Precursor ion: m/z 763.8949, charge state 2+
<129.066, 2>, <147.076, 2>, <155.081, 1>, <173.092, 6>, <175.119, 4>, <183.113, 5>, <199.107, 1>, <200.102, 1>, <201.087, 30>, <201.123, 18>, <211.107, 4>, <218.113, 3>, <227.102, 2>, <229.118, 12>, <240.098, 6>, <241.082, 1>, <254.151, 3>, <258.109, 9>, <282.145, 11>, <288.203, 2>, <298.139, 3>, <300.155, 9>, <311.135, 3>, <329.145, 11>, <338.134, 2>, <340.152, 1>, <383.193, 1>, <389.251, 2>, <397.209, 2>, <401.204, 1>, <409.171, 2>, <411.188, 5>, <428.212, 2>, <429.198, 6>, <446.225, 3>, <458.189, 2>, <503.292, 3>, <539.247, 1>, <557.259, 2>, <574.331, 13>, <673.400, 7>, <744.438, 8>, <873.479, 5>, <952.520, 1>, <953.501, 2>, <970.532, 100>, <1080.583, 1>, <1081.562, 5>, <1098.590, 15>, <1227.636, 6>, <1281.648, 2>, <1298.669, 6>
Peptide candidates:
  EVAEQPEAVANTIR - almost certain
Molecular formula: C64H107N19O24; Calculated mass: 1525.7736 Da; Precursor mass error: +1.1 ppm; Matched intensity: 91%; Bond coverage: 12 of 13; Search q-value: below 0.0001; Precursor neutral mass: 1525.775 Da
Peak labels: 970.532 = y9, 201.087 = int(AE), 201.123 = a2, 1098.590 = y10, 574.331 = y5, 229.118 = b2, 329.145 = int(AEQ), 282.145 = b3-18, 258.109 = int(EQ), 300.155 = b3, 744.438 = y7, 673.400 = y6, 1227.636 = y11, 1298.669 = y12, 429.198 = b4, 173.092 = int(AE-28), 240.098 = int(EQ-18), 873.479 = y8, 1081.562 = y10-17, 411.188 = b4-18, 175.119 = y1, 211.107 = b2-18, 311.135 = int(AEQ-18), 298.139 = int(PEA), 503.292 = y4, 227.102 = int(PE), 953.501 = y9-17, 428.212 = int(VAEQ), 288.203 = y2, 557.259 = b5, 389.251 = y3, 1281.648 = y12-17, 397.209 = int(PEAV), 539.247 = b5-18, 952.520 = y9-18, 1080.583 = y10-18, 401.204 = a4, 199.107 = int(PE-28)

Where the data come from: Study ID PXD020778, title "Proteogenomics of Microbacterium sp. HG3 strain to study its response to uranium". Material from Microbacterium sp. was analysed. Proteins were subjected to digestion with trypsin. Data acquired on Q Exactive HF.